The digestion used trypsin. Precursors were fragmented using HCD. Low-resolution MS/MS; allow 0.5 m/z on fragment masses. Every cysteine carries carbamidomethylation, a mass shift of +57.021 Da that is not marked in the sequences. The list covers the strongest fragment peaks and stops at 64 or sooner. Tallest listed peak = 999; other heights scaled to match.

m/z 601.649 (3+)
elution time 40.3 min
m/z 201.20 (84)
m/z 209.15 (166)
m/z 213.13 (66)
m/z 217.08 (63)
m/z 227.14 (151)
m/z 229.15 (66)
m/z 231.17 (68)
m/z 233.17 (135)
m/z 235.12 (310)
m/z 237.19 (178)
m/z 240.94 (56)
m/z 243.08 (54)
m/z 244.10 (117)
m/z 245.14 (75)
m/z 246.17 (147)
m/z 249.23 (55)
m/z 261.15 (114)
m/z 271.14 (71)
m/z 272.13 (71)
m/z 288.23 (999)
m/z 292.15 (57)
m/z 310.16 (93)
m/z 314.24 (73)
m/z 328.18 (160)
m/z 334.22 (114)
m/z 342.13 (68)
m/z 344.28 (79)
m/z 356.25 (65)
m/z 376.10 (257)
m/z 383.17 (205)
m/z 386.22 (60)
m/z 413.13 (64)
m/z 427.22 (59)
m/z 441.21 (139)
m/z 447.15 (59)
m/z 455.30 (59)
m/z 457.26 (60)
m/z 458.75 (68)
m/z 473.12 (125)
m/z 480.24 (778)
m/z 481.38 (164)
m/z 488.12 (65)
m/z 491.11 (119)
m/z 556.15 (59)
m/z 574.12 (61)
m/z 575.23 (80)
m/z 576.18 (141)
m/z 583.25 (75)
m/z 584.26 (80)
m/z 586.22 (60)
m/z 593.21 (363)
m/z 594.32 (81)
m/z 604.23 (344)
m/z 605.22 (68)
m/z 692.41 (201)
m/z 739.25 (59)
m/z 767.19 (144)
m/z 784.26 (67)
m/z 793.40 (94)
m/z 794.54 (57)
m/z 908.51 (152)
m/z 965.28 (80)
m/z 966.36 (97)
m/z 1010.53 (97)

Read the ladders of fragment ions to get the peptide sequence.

Neutral precursor mass: 1801.925 Da, from m/z 601.649 at charge 3+.

y series, reading in from the C-terminus, initial value water plus a proton (19.018):
y2 246.17: +227.15 = a gap consistent with A + R, or K/Q + V, or L/I + N
y3 383.17: +137.00 = H
y4 480.24: +97.07 = P
y5 593.21: +112.97 = L/I
y6 692.41: +99.20 = V
y7 793.40: +100.99 = T
y8 908.51: +115.11 = D
From the end of the y ladder to the whole peptide (MH+): 894.42 = an open gap

From the N-terminus, the b series, with one proton (1.007) as its origin:
b2 261.15: +260.14 = a gap consistent with E + M, or F + L/I, or L/I + M(+15.99), or P + Y
b4 491.11: +229.96 = a gap consistent with D + D, or E + T, or M + V
b5 604.23: +113.12 = L/I
b6 767.19: +162.96 = Y
b8 1010.53: +243.34 = a gap consistent with D + K/Q, or E + N, or G + W, or R + S

Joining the ladders at b 767.19 and y 908.51: 128.24 = K/Q

Partial sequence: <gap 260.14><gap 229.96>LY(K/Q)DTVLPH<gap 227.15>. Leu and Ile weigh the same, so both are written L.

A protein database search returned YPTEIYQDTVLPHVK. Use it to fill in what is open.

YP weighs 260.116, for the gap of 260.14.
TE weighs 230.090, for the gap of 229.96.
VK weighs 227.163, for the gap of 227.15.
The peptide's calculated mass is 1801.925 Da.

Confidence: 0.99
Assignments:
246.17 y2
383.17 y3
480.24 y4
593.21 y5
692.41 y6
793.40 y7
908.51 y8
261.15 b2
491.11 b4
604.23 b5
767.19 b6
1010.53 b8
556.15 b9 2+
229.15 y2-NH3
243.08 b2-H2O
473.12 b4-H2O
586.22 b5-H2O
233.17 a2
334.22 a3
481.38 y4 13C
594.32 y5 13C
605.22 b5 13C
794.54 y7 13C